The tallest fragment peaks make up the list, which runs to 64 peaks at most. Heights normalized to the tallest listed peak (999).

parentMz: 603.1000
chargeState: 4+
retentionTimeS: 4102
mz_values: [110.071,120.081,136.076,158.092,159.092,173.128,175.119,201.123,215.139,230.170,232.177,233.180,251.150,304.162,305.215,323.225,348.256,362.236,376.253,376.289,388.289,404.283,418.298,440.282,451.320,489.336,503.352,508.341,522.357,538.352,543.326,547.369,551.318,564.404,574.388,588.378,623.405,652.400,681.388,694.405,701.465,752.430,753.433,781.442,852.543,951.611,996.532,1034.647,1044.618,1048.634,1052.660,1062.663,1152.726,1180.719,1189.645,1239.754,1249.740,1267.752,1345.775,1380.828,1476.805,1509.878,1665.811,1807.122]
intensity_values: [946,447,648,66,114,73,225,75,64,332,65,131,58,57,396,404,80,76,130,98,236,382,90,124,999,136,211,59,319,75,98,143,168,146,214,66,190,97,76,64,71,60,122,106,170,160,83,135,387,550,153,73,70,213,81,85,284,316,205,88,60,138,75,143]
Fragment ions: immonium Y = 136.076 | intact tag = 305.215 | y1 = 451.320 | y2 = 522.357 | y3 = 623.405 | b2 = 852.543 | b3 = 951.611 | b4-H2O = 1034.647 | b4 = 1052.660 | a5 = 1152.726 | b5 = 1180.719 | a6 = 1239.754 | b6-H2O = 1249.740 | b6 = 1267.752 | b7 = 1380.828 | b8 = 1509.878
Sequences that fit: {"[TMTpro]-K[TMTpro]DVTQSLENYTAK[TMTpro]": "99%"}
Molecular formula: C88[13C]21H180N20[15N]6O33
Precursor mass error: -1.0 ppm
Explained intensity: 36%
Bond coverage: 10 of 12
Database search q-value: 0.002
Source protein: Trafficking protein particle complex subunit 9 (Trappc9, E9PU02)
Species: Rattus norvegicus
Residues whose order the peaks leave open: K1-D2, N9-Y10
Likely also present: [TMTpro]-ALYEQSLHIK[TMTpro], charge 3, m/z 604.03; its peaks: b2 = 489.336 | y2 = 564.404 | b3 = 652.400 | y3 = 701.465 | b4 = 781.442 | b6 = 996.532

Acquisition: Derived from Rattus norvegicus. Sample details: material: hippocampus; time: young adult (8 weeks old at start); tmt mix: ethanol gavage and water gavage rats; fraction: 8. Digest: trypsin. The measurements were made on Q Exactive HF.